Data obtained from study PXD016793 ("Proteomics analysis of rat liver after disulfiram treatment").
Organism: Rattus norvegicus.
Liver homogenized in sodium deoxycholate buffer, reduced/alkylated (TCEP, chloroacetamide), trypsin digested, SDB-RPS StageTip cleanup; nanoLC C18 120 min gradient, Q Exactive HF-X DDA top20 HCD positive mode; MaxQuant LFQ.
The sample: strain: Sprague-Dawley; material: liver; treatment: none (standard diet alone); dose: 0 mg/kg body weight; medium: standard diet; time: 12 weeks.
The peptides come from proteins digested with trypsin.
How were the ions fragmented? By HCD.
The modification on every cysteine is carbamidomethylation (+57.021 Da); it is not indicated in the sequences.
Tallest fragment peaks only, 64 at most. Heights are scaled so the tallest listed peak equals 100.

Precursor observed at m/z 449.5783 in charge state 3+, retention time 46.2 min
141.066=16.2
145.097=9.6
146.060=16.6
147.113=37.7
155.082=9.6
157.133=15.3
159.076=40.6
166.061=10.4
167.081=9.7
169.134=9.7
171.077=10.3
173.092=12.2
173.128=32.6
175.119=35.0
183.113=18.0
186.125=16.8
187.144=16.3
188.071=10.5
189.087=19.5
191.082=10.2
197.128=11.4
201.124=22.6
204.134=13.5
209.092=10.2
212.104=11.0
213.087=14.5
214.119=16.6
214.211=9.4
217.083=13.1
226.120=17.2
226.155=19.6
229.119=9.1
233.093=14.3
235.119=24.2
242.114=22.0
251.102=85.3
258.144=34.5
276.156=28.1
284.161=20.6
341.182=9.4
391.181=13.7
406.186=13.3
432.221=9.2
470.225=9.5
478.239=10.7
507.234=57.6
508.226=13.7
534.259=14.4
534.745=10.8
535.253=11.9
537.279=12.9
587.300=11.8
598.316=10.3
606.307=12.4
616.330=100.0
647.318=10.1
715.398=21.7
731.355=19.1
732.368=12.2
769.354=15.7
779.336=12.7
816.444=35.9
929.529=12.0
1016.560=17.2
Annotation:
- y1 +K, 147.113
- y2 +E, 276.156
- y3 +D, 391.181
- y5 +PK, 616.330
- y6 +V, 715.398
- y7 +T, 816.444
- y8 +L, 929.529
- y9 +S, 1016.560
- b2 +AS, 159.076
- y2-H2O, 258.144
- y5-H2O, 598.316
- b2-H2O, 141.066
- b3-H2O, 212.104
- int PKD, 341.182
- int PKDE, 470.225
Call: ASATSLTVPKDEK, probability 0.99
Precursor error: +3.1 ppm
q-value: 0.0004
Protein: TAP binding protein (Tapbp, A0ABK0LGP5)
Protein positions: 500-512
Taxon: Rattus norvegicus
Precursor neutral mass: 1345.713 Da